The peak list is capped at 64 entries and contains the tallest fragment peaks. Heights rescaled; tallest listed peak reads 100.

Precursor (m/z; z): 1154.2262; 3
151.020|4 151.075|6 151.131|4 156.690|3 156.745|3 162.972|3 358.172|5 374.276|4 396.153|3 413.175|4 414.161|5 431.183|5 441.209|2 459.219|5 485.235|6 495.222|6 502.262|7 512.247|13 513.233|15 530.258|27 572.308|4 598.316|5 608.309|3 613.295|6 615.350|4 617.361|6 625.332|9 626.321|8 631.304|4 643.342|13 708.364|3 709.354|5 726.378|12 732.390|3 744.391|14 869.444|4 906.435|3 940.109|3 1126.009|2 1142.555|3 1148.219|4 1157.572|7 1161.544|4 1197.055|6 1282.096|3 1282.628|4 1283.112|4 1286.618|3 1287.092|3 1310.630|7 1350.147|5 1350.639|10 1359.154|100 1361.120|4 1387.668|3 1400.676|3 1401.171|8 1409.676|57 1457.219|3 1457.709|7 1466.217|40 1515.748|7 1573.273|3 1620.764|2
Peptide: ATGSNVITPGGLAAMAQSAAAYNADC(cam)KHDQDKVK
ID confidence: probable
Modifications: carbamidomethylation on C26 | Molecular formula: C144H234N44O51S2 | Error: +1.6 ppm | Intensity explained: 80% | Bonds covered: 16 of 33 | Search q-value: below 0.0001 | Measured neutral mass: 3459.657 Da | Order not fixed by the main ion series: A1-N5, G11-L12, M15-A21, N23-D25, C26-K27, Q30-D31, K32-K34
Fragment matches:
151.020|4(none) 151.075|6(none) 151.131|4(none) 156.690|3(none) 156.745|3(none) 162.972|3(none) 358.172|5(internal GSNV) 374.276|4(y3) 396.153|3(none) 413.175|4(b5-H2O) 414.161|5(b5-NH3) 431.183|5(b5) 441.209|2(none) 459.219|5(none) 485.235|6(none) 495.222|6(none) 502.262|7(a6) 512.247|13(b6-H2O) 513.233|15(b6-NH3) 530.258|27(b6) 572.308|4(none) 598.316|5(none) 608.309|3(none) 613.295|6(none) 615.350|4(a7) 617.361|6(y5) 625.332|9(b7-H2O) 626.321|8(b7-NH3) 631.304|4(none) 643.342|13(b7) 708.364|3(none) 709.354|5(none) 726.378|12(b8-H2O) 732.390|3(y6) 744.391|14(b8) 869.444|4(y7) 906.435|3(none) 940.109|3(none) 1126.009|2(y20^2+) 1142.555|3(none) 1148.219|4(precursor-H2O^3+) 1157.572|7(y9) 1161.544|4(y21^2+) 1197.055|6(y22^2+) 1282.096|3(y24^2+) 1282.628|4(none) 1283.112|4(none) 1286.618|3(none) 1287.092|3(none) 1310.630|7(y25^2+) 1350.147|5(y26-H2O^2+) 1350.639|10(y26-NH3^2+) 1359.154|100(y26^2+) 1361.120|4(none) 1387.668|3(none) 1400.676|3(y27-H2O^2+) 1401.171|8(y27-NH3^2+) 1409.676|57(y27^2+) 1457.219|3(y28-H2O^2+) 1457.709|7(y12) 1466.217|40(y28^2+) 1515.748|7(y29^2+) 1573.273|3(none) 1620.764|2(y13)

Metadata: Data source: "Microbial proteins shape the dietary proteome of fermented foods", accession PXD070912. Experimental condition: material: tempeh; extract: SDS lysate, S-Trap tryptic peptides. For digestion, trypsin was used. Fragmentation was carried out by HCD, with Orbitrap Exploris 480 as the instrument.